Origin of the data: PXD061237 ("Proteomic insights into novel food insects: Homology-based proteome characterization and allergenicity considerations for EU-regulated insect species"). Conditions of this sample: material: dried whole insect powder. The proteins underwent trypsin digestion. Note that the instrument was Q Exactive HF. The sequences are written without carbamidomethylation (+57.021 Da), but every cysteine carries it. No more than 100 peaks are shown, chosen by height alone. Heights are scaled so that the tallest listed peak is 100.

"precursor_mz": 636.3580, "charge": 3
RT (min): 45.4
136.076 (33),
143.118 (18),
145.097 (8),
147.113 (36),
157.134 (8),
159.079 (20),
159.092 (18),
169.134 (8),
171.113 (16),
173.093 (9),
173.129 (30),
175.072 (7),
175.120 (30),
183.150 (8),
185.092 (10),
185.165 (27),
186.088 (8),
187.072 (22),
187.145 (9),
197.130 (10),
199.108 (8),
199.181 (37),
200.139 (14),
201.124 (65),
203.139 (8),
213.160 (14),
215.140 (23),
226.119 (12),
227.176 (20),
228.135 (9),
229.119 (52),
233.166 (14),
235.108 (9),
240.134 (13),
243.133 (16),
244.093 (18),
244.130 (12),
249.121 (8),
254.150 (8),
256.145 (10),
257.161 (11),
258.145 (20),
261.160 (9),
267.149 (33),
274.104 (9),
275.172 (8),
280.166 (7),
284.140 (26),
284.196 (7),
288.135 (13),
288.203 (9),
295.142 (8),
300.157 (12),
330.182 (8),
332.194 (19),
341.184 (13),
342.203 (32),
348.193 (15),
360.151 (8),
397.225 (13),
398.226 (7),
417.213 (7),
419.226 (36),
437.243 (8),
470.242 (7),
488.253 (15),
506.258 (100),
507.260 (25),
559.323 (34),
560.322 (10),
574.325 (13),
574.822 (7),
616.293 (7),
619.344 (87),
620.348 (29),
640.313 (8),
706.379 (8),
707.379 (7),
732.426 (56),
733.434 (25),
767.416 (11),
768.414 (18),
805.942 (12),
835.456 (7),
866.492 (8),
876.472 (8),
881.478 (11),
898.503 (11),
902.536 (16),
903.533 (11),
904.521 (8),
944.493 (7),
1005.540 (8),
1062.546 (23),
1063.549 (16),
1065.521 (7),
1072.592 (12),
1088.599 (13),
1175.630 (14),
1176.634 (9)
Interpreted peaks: 147.113 y(1), 275.172 y(2), 332.194 y(3), 419.226 y(4), 506.258 y(5), 619.344 y(6), 732.426 y(7), 902.536 y(9), 1088.599 y(11), 295.142 b(2), 706.379 b(5), 876.472 b(7), 1062.546 b(9), 1175.630 b(10), 257.161 y(2)-H2O, 258.145 y(2)-NH3, 488.253 y(5)-H2O, 267.149 a(2), 244.093 internal GEG, 284.196 internal GLL, 300.157 internal LGE, 360.151 internal SSGQ, 397.225 internal PWL, 640.313 internal PWLGEG, 159.092 Imm-W, 398.226 internal PWL iso1, 507.260 y(5) iso1, 620.348 y(6) iso1, 707.379 b(5) iso1, 733.434 y(7) iso1, 903.533 y(9) iso1, 1063.549 b(9) iso1, 1176.634 b(10) iso1
Peptide call: FFKPWLGEGLLISSGQK
Posterior probability: 99%
Not ruled out: none found
Mass error: +8.9 ppm | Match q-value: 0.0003